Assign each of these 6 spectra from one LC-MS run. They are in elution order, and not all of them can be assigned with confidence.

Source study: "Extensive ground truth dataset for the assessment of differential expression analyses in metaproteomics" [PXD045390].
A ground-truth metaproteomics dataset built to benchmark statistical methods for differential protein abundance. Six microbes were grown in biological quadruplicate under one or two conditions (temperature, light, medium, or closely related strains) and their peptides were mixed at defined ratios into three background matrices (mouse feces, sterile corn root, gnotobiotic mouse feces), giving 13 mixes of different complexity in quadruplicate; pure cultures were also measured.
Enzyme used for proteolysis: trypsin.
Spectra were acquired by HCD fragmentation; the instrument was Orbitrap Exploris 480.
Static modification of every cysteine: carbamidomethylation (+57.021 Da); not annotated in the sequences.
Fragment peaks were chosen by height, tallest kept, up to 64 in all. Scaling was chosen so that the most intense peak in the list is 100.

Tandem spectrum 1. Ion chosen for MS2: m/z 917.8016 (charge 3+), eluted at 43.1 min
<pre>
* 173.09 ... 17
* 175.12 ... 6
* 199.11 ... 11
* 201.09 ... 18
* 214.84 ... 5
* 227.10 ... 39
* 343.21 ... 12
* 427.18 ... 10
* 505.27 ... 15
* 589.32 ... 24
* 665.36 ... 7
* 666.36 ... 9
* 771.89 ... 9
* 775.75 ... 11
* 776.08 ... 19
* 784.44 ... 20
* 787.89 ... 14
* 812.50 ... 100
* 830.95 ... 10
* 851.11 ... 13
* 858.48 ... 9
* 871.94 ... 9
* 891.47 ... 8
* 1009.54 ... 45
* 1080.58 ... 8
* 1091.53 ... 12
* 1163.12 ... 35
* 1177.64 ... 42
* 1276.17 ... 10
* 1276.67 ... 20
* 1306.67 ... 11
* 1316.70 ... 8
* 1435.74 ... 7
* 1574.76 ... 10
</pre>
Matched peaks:
* 175.12 = y_1
* 343.21 = y_3
* 784.44 = y_7
* 1009.54 = y_9
* 505.27 = y_9++
* 1080.58 = y_10
* 1177.64 = y_11
* 589.32 = y_11++
* 1306.67 = y_12
* 1435.74 = y_13
* 830.95 = y_15++
* 1163.12 = y_22++
* 1276.17 = y_24++
* 851.11 = y_24+++
* 201.09 = b_2
* 427.18 = b_4
* 1091.53 = b_11
* 1316.70 = b_13
* 1574.76 = b_15
* 787.89 = b_15++
* 871.94 = b_17++
* 173.09 = a_2
* 199.11 = int EP-CO
* 227.10 = int EP
* 1276.67 = y_24++ M+1
Best hit: AEPEPPKAEAAPKEEPAPQPESKPAR
Estimated probability: 90%
Next best: none close
Formula: C120H191N33O41
Calculated mass: 2750.3875 Da
Bond coverage: 11 of 25
Neutral mass: 2750.383 Da

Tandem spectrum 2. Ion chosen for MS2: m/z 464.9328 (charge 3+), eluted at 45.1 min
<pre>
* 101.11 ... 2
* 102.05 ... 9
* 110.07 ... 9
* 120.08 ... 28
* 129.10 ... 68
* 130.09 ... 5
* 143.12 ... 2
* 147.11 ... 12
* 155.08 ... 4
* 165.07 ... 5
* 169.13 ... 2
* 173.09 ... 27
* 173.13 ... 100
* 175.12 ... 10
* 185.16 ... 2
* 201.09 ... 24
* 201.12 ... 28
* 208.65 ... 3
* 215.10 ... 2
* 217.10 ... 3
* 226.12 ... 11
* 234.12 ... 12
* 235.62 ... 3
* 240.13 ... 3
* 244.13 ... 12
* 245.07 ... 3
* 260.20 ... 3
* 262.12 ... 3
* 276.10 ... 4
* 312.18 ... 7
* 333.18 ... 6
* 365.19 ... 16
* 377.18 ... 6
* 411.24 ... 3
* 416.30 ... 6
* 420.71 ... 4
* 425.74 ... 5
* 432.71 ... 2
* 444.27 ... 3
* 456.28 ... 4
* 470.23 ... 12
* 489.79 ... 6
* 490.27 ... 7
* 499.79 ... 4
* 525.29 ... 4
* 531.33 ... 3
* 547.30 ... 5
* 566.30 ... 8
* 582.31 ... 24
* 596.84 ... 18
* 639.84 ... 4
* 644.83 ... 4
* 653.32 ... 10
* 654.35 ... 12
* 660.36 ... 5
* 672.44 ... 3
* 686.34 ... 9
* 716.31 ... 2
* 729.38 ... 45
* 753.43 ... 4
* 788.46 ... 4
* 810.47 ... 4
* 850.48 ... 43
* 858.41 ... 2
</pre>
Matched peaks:
* 147.11 = y_1
* 333.18 = y_3
* 470.23 = y_4
* 235.62 = y_4++
* 654.35 = y_6
* 753.43 = y_7
* 850.48 = y_8
* 425.74 = y_8++
* 489.79 = y_9++
* 547.30 = y_10++
* 596.84 = y_11++
* 201.12 = b_2
* 810.47 = b_8
* 129.10 = y_1-H2O
* 130.09 = y_1-NH3
* 312.18 = b_6-NH3++
* 173.13 = a_2
* 215.10 = int VD
* 244.13 = int DK
* 456.28 = int LVDK
* 101.11 = immonium K
* 102.05 = immonium E
* 110.07 = immonium H
Best hit: SLVDKPVAIHGEK
Estimated probability: 99%
Next best: none close
Formula: C62H105N17O19
Calculated mass: 1391.7773 Da
Bond coverage: 10 of 12
Neutral mass: 1391.777 Da
Apparently also in the isolation window: NFDEVKEDIRK, charge 3, m/z 464.91; its peaks: b_2 262.12, y_3 416.30, y_4 531.33, y_5 660.36, y_6 788.46

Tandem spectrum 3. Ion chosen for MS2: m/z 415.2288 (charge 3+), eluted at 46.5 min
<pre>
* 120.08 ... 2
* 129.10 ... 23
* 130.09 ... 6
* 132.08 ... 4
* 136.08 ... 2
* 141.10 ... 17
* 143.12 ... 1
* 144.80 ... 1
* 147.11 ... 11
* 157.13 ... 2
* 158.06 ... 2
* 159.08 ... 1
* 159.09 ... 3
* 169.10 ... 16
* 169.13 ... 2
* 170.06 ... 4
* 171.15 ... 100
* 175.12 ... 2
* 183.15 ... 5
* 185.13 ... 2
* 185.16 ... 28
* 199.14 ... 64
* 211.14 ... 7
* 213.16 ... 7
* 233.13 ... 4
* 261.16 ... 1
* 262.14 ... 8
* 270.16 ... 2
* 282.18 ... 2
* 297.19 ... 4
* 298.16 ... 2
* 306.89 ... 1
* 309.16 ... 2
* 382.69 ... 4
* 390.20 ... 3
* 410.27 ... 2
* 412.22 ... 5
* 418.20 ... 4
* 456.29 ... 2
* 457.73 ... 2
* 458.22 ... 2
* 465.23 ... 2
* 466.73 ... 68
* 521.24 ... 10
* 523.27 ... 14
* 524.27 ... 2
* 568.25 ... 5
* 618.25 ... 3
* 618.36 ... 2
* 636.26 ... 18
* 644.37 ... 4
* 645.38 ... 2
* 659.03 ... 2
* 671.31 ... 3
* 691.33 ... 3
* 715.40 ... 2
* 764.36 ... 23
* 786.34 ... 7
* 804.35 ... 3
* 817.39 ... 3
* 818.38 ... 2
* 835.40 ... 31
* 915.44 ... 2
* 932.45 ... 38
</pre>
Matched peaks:
* 147.11 = y_1
* 262.14 = y_2
* 390.20 = y_3
* 521.24 = y_4
* 636.26 = y_5
* 764.36 = y_6
* 835.40 = y_7
* 418.20 = y_7++
* 932.45 = y_8
* 466.73 = y_8++
* 523.27 = y_9++
* 199.14 = b_2
* 129.10 = y_1-H2O
* 130.09 = y_1-NH3
* 618.25 = y_5-H2O
* 817.39 = y_7-H2O
* 457.73 = y_8-H2O++
* 458.22 = y_8-NH3++
* 171.15 = a_2
* 141.10 = int PA-CO
* 169.10 = int PA
* 183.15 = int IP-CO
* 185.16 = int VI-CO
* 211.14 = int IP
* 213.16 = int VI
* 282.18 = int IPA
* 297.19 = int PAK
* 410.27 = int IPAK
* 412.22 = int PAKD
* 671.31 = int PAKDMQ
Best hit: VVIPAKDMQDK
Estimated probability: 99%
Next best: none close
Formula: C54H94N14O17S
Calculated mass: 1242.6642 Da
Bond coverage: 9 of 10
Neutral mass: 1242.665 Da

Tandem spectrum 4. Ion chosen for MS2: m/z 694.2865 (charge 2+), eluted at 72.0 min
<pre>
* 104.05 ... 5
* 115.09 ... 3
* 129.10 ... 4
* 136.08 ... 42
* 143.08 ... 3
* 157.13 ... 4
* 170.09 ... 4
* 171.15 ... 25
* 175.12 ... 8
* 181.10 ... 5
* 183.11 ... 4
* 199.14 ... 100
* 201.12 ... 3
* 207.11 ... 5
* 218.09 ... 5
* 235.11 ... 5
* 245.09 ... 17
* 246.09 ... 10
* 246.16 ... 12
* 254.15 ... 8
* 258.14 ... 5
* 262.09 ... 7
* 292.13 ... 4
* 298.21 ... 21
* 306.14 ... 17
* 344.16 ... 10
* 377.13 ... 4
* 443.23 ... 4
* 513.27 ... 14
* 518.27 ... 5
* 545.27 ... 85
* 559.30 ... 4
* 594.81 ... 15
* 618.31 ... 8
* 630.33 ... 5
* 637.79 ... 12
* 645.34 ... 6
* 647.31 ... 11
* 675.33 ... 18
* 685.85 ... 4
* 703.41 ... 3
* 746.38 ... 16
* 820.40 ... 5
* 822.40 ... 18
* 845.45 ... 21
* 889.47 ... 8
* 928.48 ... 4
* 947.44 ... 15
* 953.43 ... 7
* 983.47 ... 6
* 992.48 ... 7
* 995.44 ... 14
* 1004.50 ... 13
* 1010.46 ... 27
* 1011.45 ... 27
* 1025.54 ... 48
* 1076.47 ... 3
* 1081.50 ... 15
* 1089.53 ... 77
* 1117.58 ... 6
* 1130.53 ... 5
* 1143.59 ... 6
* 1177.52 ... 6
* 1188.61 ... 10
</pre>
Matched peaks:
* 175.12 = y_1
* 1011.45 = y_9
* 246.09 = b_2
* 377.13 = b_3
* 947.44 = y_9-CH4SO
* 218.09 = a_2
* 104.05 = immonium M
* 136.08 = immonium Y
Best hit: NMMPSGM(+15.99)YPGMR
Estimated probability: 60%
Next best: NMMPSGMYPGM(+15.99)R (prob. 25%); another sequence or form (prob. 15%)
The peaks do not settle the modification site.
Neutral mass: 1386.558 Da
Apparently also in the isolation window: AAYAGMFGPTTGDK, charge 2, m/z 693.82; its peaks: b_2 143.08, b_3 306.14, y_6 618.31, y_7 675.33, y_8 822.40, y_10 1010.46, y_11 1081.50

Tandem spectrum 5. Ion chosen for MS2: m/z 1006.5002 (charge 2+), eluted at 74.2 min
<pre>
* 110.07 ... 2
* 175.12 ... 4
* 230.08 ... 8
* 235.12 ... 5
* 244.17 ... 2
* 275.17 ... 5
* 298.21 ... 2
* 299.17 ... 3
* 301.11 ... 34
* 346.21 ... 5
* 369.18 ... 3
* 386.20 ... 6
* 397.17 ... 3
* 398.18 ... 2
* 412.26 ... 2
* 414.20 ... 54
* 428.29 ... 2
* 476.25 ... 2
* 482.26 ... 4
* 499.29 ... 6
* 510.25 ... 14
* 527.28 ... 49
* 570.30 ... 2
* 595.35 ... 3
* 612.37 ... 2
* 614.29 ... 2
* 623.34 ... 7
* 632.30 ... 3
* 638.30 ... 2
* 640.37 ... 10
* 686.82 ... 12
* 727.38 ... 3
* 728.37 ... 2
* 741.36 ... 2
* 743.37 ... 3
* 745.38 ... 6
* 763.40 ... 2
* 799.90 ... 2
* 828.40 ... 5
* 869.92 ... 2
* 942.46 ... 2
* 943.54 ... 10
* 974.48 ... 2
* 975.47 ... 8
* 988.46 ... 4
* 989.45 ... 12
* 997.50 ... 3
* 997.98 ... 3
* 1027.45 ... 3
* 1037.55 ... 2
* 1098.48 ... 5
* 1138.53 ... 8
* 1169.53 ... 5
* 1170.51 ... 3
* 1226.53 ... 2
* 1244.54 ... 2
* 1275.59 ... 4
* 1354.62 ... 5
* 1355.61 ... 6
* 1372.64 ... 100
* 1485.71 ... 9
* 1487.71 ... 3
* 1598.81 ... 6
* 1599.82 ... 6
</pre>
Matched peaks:
* 275.17 = y_3
* 346.21 = y_4
* 570.30 = y_6
* 741.36 = y_8
* 828.40 = y_9
* 975.47 = y_10
* 1138.53 = y_11
* 1275.59 = y_12
* 638.30 = y_12++
* 1372.64 = y_13
* 686.82 = y_13++
* 1485.71 = y_14
* 743.37 = y_14++
* 1598.81 = y_15
* 799.90 = y_15++
* 230.08 = b_2
* 301.11 = b_3
* 414.20 = b_4
* 527.28 = b_5
* 640.37 = b_6
* 1037.55 = b_9
* 1354.62 = y_13-H2O
* 1355.61 = y_13-NH3
* 397.17 = b_4-NH3
* 510.25 = b_5-NH3
* 623.34 = b_6-NH3
* 386.20 = a_4
* 499.29 = a_5
* 612.37 = a_6
* 997.50 = prec-H2O++
* 997.98 = prec-NH3++
* 235.12 = int PH
* 298.21 = int AIL
* 299.17 = int NAI
* 398.18 = int PHY
* 412.26 = int NAIL
* 110.07 = immonium H
* 1599.82 = y_15 M+1
Best hit: DNAILIPHYFSGNSHAAGK
Estimated probability: 99%
Next best: none close
Formula: C90H134N26O27
Calculated mass: 2010.9912 Da
Bond coverage: 13 of 18
Neutral mass: 2010.986 Da

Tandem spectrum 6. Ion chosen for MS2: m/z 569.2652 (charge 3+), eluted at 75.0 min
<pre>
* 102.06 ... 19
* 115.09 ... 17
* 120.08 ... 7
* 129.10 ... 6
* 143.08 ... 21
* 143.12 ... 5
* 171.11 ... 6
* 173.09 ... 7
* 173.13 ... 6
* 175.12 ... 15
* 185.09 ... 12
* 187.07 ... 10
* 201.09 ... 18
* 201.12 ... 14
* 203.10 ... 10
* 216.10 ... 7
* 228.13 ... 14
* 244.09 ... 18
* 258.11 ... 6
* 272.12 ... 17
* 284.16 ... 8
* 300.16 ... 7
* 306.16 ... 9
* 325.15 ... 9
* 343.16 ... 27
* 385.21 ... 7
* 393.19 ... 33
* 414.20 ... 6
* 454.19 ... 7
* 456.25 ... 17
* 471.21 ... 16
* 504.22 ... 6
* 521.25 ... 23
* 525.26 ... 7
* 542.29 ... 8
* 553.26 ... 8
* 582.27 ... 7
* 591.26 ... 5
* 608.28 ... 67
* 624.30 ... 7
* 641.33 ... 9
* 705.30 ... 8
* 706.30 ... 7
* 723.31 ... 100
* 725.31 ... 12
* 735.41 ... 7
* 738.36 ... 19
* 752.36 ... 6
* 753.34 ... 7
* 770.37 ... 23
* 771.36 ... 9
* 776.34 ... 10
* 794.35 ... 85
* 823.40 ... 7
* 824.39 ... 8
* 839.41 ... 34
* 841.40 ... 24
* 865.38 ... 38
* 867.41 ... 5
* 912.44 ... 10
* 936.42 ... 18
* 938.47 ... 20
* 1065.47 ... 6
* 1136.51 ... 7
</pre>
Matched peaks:
* 175.12 = y_1
* 306.16 = y_2
* 393.19 = y_3
* 521.25 = y_4
* 608.28 = y_5
* 723.31 = y_6
* 794.35 = y_7
* 865.38 = y_8
* 936.42 = y_9
* 1136.51 = y_11
* 228.13 = b_3
* 641.33 = b_7
* 770.37 = b_8
* 841.40 = b_9
* 912.44 = b_10
* 504.22 = y_4-NH3
* 591.26 = y_5-NH3
* 705.30 = y_6-H2O
* 776.34 = y_7-H2O
* 325.15 = b_4-NH3
* 454.19 = b_5-NH3
* 553.26 = b_6-NH3
* 624.30 = b_7-NH3
* 752.36 = b_8-H2O
* 753.34 = b_8-NH3
* 823.40 = b_9-H2O
* 115.09 = int AA-CO
* 143.08 = int AA
* 143.12 = int GI-CO
* 171.11 = int GI
* 173.09 = int AE-CO
* 187.07 = int AD
* 201.09 = int AE
* 216.10 = int SQ
* 244.09 = int NE
* 258.11 = int AAD
* 272.12 = int AEA
* 300.16 = int EVA
* 343.16 = int NEV
* 414.20 = int GINE
* 456.25 = int INEV
* 102.06 = immonium E
Best hit: GGINEVAEAAADSQSMR
Estimated probability: 99%
Next best: none close
Formula: C67H112N22O28S
Calculated mass: 1704.7737 Da
Bond coverage: 12 of 16
Neutral mass: 1704.774 Da